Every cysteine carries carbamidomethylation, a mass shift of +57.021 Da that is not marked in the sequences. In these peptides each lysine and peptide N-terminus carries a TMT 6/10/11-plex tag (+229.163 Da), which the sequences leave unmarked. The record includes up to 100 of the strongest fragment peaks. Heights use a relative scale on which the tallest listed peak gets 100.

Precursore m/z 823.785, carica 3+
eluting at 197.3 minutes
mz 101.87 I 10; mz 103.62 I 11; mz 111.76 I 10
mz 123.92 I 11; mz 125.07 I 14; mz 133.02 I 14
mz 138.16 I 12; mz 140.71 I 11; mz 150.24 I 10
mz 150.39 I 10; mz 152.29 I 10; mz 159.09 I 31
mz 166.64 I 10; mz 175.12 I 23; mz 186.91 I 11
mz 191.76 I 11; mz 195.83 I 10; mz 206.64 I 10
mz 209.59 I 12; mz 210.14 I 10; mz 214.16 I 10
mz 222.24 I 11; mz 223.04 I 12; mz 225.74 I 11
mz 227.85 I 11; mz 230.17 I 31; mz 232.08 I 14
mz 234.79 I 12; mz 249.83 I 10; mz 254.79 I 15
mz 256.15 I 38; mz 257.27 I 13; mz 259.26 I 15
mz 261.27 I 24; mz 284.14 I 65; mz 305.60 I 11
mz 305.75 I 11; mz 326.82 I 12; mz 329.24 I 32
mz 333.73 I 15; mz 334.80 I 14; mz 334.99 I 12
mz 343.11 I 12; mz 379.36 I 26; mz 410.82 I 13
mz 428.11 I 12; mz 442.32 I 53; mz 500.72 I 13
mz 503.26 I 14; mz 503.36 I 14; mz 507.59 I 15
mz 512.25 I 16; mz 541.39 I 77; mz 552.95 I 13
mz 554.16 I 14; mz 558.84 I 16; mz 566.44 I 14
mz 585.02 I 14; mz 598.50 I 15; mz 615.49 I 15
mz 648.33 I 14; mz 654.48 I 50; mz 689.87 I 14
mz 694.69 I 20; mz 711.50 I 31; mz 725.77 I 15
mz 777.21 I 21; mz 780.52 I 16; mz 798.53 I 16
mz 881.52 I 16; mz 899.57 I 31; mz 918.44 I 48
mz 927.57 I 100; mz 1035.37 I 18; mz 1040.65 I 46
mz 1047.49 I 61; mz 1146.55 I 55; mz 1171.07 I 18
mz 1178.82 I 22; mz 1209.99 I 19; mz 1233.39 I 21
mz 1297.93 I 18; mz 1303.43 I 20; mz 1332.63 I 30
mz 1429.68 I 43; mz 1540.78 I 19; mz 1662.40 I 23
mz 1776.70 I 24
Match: VLVIGSELPWVEACALEAGAR, probability 50%; VLVIGSEIPWVEACALEAGAR, probability 50%
Leucine and isoleucine cannot be told apart here.
Annotation under the best match: 927.57: b_7 | 541.39: b_3 | 1047.49: y_10 | 1146.55: y_11 | 442.32: b_2 | 654.48: b_4 | 918.44: y_9 | 1040.65: b_8 | 1429.68: y_13 | 329.24: b_1 | 159.09: immonium W | 230.17: tag ion | 711.50: b_5 | 1332.63: y_12 | 175.12: y_1 | 780.52: b_6-H2O | 512.25: int(PWVE) | 798.53: b_6 | 503.26: y_5

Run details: Species of origin: Mytilus galloprovincialis. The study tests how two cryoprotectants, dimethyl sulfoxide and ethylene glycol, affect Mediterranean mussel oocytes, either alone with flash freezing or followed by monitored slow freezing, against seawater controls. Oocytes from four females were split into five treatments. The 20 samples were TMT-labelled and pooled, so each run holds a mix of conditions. Sample conditions: material: oocytes; multiplexed conditions: seawater control, DMSO 1.5 M, ethylene glycol 1.5 M, each cryoprotectant with flash freezing or monitored slow freezing; fraction: 6. Cleaved with trypsin. Measurements were performed with LTQ Orbitrap Elite as the instrument.